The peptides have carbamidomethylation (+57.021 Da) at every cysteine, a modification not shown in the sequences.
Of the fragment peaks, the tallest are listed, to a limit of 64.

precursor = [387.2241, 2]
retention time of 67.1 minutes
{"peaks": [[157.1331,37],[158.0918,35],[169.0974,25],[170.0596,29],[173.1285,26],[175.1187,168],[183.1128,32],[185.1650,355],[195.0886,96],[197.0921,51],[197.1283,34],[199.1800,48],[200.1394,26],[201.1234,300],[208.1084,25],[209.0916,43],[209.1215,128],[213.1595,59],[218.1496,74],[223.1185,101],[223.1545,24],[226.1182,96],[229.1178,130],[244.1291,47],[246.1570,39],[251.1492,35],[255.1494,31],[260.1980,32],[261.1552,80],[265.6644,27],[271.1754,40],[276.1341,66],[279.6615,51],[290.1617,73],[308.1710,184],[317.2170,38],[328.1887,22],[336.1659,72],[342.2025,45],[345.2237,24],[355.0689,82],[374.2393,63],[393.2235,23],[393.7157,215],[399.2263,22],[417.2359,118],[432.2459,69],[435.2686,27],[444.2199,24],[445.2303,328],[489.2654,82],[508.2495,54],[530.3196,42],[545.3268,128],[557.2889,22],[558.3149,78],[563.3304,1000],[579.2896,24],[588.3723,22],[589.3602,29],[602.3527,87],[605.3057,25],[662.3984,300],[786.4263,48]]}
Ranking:
  DLIDVAK | 90%
Modifications: none
Formula: C34H60N8O12
Calculated monoisotopic mass: 772.4331 Da
Matched intensity: 14%
Bonds covered: 4 of 6
Protein match: Phosphoglycerate kinase (pgk, O66519)
Protein's organism: Aquifex aeolicus
Observed mass: 772.434 Da
Order taken from the database: D1-L2, A6-K7
Assigned peaks:
* 200.14 = y(2)-H2O+
* 201.12 = a(2)+
* 218.15 = y(2)+
* 229.12 = b(2)+
* 317.22 = y(3)+
* 342.20 = b(3)+
* 432.25 = y(4)+
* 545.33 = y(5)+

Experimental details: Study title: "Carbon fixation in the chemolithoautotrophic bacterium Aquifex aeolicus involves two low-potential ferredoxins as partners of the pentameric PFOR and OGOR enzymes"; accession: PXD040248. Sample origin: Aquifex aeolicus. The sample: strain: VF5; material: cells; medium: SME mineral medium with thiosulfate under H2/CO2; time: late exponential phase; extract: total protein extract (5% SDS), S-Trap digestion. Proteins were proteolysed with trypsin. Instrument: Q Exactive (fragmentation by HCD).